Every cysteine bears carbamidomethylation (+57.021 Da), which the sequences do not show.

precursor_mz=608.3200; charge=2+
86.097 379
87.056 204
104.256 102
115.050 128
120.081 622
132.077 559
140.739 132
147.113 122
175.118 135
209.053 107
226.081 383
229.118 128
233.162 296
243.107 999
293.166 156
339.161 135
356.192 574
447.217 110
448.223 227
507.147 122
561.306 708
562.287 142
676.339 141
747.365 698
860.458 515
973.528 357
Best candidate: NQLIADLGSER (confidence 99%)
Mods: none; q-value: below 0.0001; Organism: Streptococcus pneumoniae; Order not shown by the fragments: N1-Q2, G8-E10
Peak annotations: 175.12 y1; 448.22 y4; 561.31 y5; 676.34 y6; 747.37 y7; 860.46 y8; 973.53 y9; 243.11 b2; 356.19 b3; 226.08 b2-17; 339.16 b3-17; 87.06 a1; 229.12 internal DL; 86.10 immonium L/I

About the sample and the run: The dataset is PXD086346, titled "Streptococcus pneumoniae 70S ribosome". Material from Streptococcus pneumoniae TIGR4 was analysed. Experimental condition: strain: TIGR4; material: purified 70S ribosome; extract: in-gel trypsin digest, three gel slices. enzyme=trypsin. The instrument was Q Exactive HF.